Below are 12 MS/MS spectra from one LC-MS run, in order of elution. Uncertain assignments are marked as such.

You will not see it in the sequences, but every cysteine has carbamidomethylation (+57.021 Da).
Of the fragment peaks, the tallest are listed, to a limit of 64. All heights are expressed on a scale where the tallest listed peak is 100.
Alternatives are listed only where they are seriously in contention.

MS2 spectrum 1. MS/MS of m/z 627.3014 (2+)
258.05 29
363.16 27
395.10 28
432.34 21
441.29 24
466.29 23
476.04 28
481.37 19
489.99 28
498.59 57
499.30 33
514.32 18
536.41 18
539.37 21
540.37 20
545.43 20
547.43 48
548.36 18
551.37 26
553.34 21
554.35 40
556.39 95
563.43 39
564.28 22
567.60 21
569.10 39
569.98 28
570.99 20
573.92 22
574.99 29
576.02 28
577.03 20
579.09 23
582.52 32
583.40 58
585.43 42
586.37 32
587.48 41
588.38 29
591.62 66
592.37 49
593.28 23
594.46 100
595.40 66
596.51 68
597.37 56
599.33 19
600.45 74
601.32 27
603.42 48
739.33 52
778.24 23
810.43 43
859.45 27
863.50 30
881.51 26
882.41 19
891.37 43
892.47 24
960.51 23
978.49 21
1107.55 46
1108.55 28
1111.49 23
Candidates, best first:
1. AADDAAGLAISEK plus a sodium ion in place of a proton (+21.982 Da), site not determined (probable, 90%)
Neutral mass: 1252.588 Da
Explained peaks:
b3 258.05
y3 363.16
b4 395.10
b5 466.29
y5 547.43
y5 isotope 548.36
y11^2 556.39
b7 594.46
b9 778.24
y9 859.45
b10 891.37
b10 isotope 892.47
b11-H2O 960.51
b11 978.49
b12 1107.55
b12 isotope 1108.55
y11 1111.49

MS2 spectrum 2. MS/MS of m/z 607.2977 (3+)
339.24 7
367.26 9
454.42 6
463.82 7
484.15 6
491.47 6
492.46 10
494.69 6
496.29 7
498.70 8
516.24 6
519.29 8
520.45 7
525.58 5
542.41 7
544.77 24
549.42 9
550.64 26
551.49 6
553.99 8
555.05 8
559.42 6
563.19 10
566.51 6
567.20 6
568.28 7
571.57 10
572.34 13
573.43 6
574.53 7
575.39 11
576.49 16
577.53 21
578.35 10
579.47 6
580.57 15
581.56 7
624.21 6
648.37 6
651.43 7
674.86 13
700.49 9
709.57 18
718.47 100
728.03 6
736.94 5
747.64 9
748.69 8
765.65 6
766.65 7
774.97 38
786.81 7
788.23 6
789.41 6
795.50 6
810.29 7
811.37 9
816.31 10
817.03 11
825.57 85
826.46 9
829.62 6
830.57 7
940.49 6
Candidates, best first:
1. GITISTAHVEYQ[Deamidated]TENR (favoured, 80%)
2. GITISTAHVEYQTEN[Deamidated]R (outside chance, 20%)
Too few site-determining ions to place the modification firmly.
Neutral mass: 1818.871 Da
Explained peaks under the best match:
b4-H2O 367.26
y4 519.29
y5 648.37
b12^2 651.43
y11^2 674.86
y12^2 718.47
y13^2 774.97
y6 811.37
y14^2 825.57
y7 940.49

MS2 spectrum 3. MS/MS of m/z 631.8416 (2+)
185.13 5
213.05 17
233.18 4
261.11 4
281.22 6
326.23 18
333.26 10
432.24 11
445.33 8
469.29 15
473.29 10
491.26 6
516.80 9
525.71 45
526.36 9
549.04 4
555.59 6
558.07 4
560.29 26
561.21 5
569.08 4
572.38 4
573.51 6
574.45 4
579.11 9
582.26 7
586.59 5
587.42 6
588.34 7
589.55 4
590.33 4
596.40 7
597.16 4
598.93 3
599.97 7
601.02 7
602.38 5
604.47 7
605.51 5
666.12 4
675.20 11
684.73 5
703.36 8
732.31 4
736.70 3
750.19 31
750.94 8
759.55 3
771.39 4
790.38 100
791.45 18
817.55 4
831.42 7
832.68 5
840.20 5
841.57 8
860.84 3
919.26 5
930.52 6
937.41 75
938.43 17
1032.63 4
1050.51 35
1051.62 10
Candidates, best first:
1. VLLFN[Deamidated]DGAVTGR (secure, 99%)
Molecular formula: C56H91N15O18; Precursor error: +1.6 ppm; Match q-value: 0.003; Neutral mass: 1261.669 Da; Stretches of unproven order: G7-A8, T10-R12
Explained peaks:
a2 185.13
b2 213.05
b3 326.23
y3 333.26
y4 432.24
a4 445.33
y9^2 469.29
b4 473.29
y10-H2O^2 516.80
y10^2 525.71
y6 560.29
y6 isotope 561.21
y11^2 582.26
b5 588.34
y7 675.20
b6 703.36
y8 790.38
y8 isotope 791.45
b8 831.42
b9 930.52
y9 937.41
y9 isotope 938.43
y10 1050.51
y10 isotope 1051.62

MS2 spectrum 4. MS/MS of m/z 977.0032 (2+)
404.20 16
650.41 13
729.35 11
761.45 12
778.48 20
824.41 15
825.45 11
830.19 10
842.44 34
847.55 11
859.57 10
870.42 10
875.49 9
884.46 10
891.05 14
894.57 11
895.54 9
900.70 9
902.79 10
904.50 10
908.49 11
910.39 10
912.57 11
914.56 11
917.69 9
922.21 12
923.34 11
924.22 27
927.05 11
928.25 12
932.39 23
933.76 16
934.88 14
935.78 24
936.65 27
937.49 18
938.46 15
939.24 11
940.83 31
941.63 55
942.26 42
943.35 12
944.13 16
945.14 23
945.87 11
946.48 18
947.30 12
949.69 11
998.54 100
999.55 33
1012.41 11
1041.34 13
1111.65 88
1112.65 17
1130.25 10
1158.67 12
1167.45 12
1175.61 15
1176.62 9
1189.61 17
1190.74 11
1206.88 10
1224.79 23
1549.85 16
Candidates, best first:
1. LDEENQIIGYQFVSLGK (probable, 90%)
Molecular formula: C88H137N21O29; Precursor error: +1.4 ppm; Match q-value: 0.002; Neutral mass: 1951.992 Da; Stretches of unproven order: L1-Q6, F12-V13, S14-K17
Explained peaks:
y4 404.20
y6 650.41
b6 729.35
y7-NH3 761.45
y7 778.48
b7-H2O 824.41
b7 842.44
y8 941.63
y9 998.54
y9 isotope 999.55
b9 1012.41
y10 1111.65
y10 isotope 1112.65
b10-NH3 1158.67
b10 1175.61
b10 isotope 1176.62
y11 1224.79
b13 1549.85

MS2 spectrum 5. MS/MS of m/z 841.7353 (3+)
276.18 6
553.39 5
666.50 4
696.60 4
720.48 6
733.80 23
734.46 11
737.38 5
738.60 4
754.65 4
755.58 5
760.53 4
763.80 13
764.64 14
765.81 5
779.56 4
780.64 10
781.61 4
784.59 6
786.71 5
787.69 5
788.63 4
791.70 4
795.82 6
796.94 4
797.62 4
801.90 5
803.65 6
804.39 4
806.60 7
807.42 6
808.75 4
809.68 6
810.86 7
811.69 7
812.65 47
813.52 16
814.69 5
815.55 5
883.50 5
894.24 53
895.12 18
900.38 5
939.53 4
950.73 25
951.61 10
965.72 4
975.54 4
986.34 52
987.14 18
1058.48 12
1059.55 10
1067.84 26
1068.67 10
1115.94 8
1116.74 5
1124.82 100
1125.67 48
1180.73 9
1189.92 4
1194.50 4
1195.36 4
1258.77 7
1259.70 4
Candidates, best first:
1. FQNYALYPHMTVFDNM[Oxidation]AFGLK (favoured, 70%)
2. FQNYALYPHM[Oxidation]TVFDNMAFGLK (outside chance, 25%)
Too few site-determining ions to place the modification firmly.
Neutral mass: 2522.184 Da
Explained peaks under the best match:
b2 276.18
b4 553.39
b12^2 733.80
b6 737.38
y13^2 763.80
y14^2 812.65
b7-NH3 883.50
y15^2 894.24
b7 900.38
y16^2 950.73
y17^2 986.34
y9 1058.48
y9 isotope 1059.55
y18^2 1067.84
y19^2 1124.82
y11 1258.77
y11 isotope 1259.70

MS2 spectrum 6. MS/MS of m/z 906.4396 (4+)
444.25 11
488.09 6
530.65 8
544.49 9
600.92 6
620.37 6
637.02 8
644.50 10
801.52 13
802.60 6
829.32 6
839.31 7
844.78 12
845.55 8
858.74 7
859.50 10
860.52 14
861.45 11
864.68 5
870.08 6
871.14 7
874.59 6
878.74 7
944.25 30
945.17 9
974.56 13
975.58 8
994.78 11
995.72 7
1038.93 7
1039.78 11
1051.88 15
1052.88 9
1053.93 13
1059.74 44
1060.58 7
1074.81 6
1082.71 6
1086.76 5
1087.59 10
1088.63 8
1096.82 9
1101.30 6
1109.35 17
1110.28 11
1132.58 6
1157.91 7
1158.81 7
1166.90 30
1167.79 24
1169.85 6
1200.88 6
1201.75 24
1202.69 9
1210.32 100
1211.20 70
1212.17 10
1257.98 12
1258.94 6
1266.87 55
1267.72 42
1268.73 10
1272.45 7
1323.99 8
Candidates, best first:
1. YLVYICFQNGEEEEENDTVSSLIVMRLADGK selected as M+1 (outside chance, 30%)
2. YLVYICFQNGEEEEEN[Deamidated]DTVSSLIVMRLADGK (outside chance, 5%)
Either deamidation, or the instrument picked a heavier isotope.
Neutral mass: 3621.729 Da (M+1 peak)
Explained peaks under the best match:
b8^2 544.49
y19^2 1053.93
b8 1087.59
b8 isotope 1088.63
b19^2 1166.90
b9 or b20-H2O^2 1201.75
b20^2 1210.32

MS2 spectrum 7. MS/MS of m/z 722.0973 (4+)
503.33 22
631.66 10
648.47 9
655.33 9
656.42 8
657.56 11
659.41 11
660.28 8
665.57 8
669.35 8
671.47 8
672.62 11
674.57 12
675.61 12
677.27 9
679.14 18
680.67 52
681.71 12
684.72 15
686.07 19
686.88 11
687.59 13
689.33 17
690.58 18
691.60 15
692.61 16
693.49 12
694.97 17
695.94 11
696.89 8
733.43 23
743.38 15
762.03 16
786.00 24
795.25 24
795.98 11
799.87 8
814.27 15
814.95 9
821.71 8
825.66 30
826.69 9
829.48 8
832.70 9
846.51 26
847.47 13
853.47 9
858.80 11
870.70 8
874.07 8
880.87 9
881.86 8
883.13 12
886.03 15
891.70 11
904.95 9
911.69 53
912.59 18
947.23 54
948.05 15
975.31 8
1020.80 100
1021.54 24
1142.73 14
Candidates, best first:
1. TPEYNQIFAGDPVWVTESLGGVGVDGR + a sodium ion in place of a proton (+21.982 Da) (site open) (uncertain, 40%)
Neutral mass: 2884.360 Da
Explained peaks:
y5 503.33
y7 659.41
b6 733.43
y16^2 825.66
b7 846.51
b7 isotope 847.47
y17^2 883.13
y18^2 911.69
y19^2 947.23
y20^2 1020.80
b21^2 1142.73

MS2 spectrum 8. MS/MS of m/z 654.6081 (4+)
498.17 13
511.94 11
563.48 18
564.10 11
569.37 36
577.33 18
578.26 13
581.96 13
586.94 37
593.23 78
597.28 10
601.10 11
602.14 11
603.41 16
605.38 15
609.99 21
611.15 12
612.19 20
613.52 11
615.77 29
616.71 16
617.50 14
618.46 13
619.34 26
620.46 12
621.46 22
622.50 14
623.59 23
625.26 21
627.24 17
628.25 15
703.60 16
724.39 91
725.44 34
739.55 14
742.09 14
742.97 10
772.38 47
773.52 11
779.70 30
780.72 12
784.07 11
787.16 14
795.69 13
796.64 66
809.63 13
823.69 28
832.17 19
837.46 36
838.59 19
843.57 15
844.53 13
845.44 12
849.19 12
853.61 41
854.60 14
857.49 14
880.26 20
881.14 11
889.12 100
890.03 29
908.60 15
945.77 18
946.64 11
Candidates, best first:
1. LWSPNRVDKIDAPVNAIFWIMK selected as M+2 (secure, 98%)
Molecular formula: C123H189N31O30S; Neutral mass: 2614.403 Da (M+2 peak); Stretches of unproven order: L1-W2, S3-D8, K9-V14, W19-K22
Explained peaks:
b15^3 569.37
y4 577.33
b16^3 593.23
y5 724.39
y5 isotope 725.44
y20^3 772.38
b14^2 796.64
y14^2 823.69
y6 837.46
y6 isotope 838.59
b15^2 or b7 853.61
b16^2 889.12
y7 908.60
b17^2 945.77

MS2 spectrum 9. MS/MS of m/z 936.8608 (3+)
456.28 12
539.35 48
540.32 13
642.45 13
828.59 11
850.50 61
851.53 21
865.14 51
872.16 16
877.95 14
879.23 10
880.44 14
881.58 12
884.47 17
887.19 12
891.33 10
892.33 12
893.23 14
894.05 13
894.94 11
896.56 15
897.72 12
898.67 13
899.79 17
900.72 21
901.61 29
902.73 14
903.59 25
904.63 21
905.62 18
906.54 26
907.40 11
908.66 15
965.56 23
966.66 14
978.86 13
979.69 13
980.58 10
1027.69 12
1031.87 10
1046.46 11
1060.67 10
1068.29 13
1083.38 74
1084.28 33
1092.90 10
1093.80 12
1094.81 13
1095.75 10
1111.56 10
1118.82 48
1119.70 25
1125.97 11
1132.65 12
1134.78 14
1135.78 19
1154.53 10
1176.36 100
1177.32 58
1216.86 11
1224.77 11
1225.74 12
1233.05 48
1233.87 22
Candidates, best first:
1. VDKIDAPVNAIFWIMKDPTIPPVVK selected as M+2 (probable, 90%)
Molecular formula: C133H212N30O34S; Neutral mass: 2807.561 Da (M+2 peak); Stretches of unproven order: V1-D2, P7-I14, T19-I20, P21-K25
Explained peaks:
b4 456.28
y5 539.35
y5 isotope 540.32
b12^2 or b6 642.45
y8 850.50
y8 isotope 851.53
y23^3 865.14
y9 965.56
y9 isotope 966.66
b18^2 1027.69
y19^2 1083.38
y10 1093.80
y20^2 1118.82
b20^2 1134.78
y21^2 1176.36
y11 1224.77
y22^2 1233.05

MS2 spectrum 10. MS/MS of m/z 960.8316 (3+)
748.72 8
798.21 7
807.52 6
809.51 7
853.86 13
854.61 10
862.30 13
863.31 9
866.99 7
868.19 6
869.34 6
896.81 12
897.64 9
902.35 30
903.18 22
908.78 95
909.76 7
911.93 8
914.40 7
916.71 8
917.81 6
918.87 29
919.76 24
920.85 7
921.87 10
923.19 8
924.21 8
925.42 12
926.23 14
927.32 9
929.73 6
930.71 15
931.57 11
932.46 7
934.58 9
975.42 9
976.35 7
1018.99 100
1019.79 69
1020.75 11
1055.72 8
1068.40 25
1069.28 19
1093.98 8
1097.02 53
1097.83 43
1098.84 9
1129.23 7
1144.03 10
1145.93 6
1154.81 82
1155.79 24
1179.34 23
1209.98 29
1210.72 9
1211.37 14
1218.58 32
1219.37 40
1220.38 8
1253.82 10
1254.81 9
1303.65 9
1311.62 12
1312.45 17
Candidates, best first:
1. FLLSESGTGKGAAM[Oxidation]VTAVAYRLAEQHR selected as M+1 (outside chance, 25%)
2. FLLSESGTGKGAAM[Oxidation]VTAVAYRLAEQ[Deamidated]HR (outside chance, 20%)
Either deamidation, or the instrument picked a heavier isotope.
Neutral mass: 2879.473 Da (M+1 peak)
Explained peaks under the best match:
y16^2 902.35
y17^2 930.71
y22^2 1145.93
y23^2 1209.98
y24^2 1253.82

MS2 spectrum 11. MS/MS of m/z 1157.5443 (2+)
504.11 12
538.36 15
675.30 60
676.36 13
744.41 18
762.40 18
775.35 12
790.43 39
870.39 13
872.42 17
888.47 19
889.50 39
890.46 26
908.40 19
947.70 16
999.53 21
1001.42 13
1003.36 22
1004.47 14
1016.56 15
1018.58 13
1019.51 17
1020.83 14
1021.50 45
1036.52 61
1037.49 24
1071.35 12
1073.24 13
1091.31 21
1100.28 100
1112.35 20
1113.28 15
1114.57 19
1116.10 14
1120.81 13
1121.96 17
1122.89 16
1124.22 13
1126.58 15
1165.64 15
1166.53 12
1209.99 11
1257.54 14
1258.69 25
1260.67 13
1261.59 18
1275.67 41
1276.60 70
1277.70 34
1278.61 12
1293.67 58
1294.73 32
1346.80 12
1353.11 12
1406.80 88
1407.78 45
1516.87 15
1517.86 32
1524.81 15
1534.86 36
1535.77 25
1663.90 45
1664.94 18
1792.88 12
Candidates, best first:
1. N[Deamidated]GTFTEEQIQEFVDHFIMK (secure, 99%)
Molecular formula: C104H152N24O34S; Precursor error: +5.1 ppm; Neutral mass: 2313.074 Da; Stretches of unproven order: G2-F4, F16-K19
Explained peaks:
y4 538.36
y5 675.30
y5 isotope 676.36
b7-H2O 762.40
y6 790.43
y7-NH3 872.42
y7 889.50
b8 908.40
y15^2 947.70
y8-H2O 1018.58
y8-NH3 1019.51
b9 1021.50
y8 1036.52
y8 isotope 1037.49
y18^2 1100.28
y9 1165.64
y9 isotope 1166.53
b11-H2O 1260.67
b11-NH3 1261.59
y10-NH3 1276.60
y10-NH3 isotope 1277.70
b11 1278.61
y10 1293.67
y10 isotope 1294.73
y11 1406.80
y11 isotope 1407.78
b13 1524.81
y12 1534.86
y12 isotope 1535.77
y13 1663.90
y13 isotope 1664.94
y14 1792.88

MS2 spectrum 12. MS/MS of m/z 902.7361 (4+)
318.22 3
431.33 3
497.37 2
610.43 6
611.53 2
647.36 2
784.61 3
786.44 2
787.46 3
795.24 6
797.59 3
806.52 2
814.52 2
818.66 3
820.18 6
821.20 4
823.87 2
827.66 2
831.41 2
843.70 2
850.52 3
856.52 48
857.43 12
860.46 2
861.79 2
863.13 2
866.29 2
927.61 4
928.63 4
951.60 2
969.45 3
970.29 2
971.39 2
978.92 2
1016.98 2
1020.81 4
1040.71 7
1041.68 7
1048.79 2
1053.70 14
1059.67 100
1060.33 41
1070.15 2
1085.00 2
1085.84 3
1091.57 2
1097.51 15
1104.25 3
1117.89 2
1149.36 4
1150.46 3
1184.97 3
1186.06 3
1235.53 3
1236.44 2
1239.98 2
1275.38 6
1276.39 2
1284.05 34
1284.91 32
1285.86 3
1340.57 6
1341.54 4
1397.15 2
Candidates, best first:
1. GFLLPASQIIPTAEETWLALLTIMDHTVKHPY selected as M+2 (probable, 90%)
Molecular formula: C169H261N39O46S; Neutral mass: 3606.915 Da (M+2 peak); Stretches of unproven order: G1-L3, P5-Q8, P11-T12, E14-L18, A19-Y32
Explained peaks:
b3 318.22
b4 431.33
b8 814.52
y14^2 820.18
y22^3 856.52
b9 927.61
b10 1040.71
y28-H2O^3 or y28-NH3^3 1053.70
y28^3 1059.67
y19^2 1149.36
y20^2 1184.97
y22^2 1284.05
y23^2 1340.57

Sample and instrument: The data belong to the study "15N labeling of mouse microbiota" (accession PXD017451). Sample details: organism: Mus musculus gut microbiota; material: stool; treatment: 15N-labelled diet; mixture: labelled sample plus unlabelled day 0 reference. Proteolytic enzyme: trypsin. Fragmentation: CID; instrument: LTQ Orbitrap Elite. Fragments were measured at unit resolution, so match them within 0.5 m/z.